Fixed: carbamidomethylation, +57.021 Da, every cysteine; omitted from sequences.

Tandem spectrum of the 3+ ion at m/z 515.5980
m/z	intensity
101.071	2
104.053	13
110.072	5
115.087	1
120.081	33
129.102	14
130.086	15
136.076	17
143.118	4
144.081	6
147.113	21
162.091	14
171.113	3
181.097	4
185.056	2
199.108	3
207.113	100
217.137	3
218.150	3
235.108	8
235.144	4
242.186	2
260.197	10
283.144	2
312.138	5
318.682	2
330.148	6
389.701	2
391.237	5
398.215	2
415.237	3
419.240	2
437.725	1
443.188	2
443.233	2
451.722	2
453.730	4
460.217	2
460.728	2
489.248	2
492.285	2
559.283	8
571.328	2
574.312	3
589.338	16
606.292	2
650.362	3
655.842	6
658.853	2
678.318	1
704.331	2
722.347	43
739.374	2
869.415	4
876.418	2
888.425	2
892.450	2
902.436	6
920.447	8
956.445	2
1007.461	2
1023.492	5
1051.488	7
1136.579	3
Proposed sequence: SFYVRSTDPTMIK, 0.99
Calculated mass: 1543.7705 Da | Precursor mass error: +1.1 ppm | Bonds covered: 8 of 12 | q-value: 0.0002 | Species: Mus musculus | Precursor neutral mass: 1543.772 Da | Stretches of unproven order: S1-F2, V4-R5, S6-D8
Peak labels:
y1 147.113
y2 260.197
y3 391.237
y4 492.285
y5 589.338
y8 892.450
y10 2+ 574.312
y11 2+ 655.842
b2 235.108
b8 956.445
y1-H2O 129.102
y1-NH3 130.086
y2-H2O 242.186
y5-H2O 571.328
y8-H2O 2+ 437.725
a2 207.113
internal PT-CO 171.113
internal PT-H2O 181.097
internal PT 199.108
internal PTM-H2O 312.138
internal PTM 330.148
internal YVR 419.240
internal PTMI 443.233
internal RSTD 460.217
immonium M 104.053
immonium F 120.081
immonium Y 136.076

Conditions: The sample originates from Mus musculus. Sample details: fraction: SAX fraction pH 11. Enzymatic digestion was performed using trypsin. Method used for fragmentation: HCD.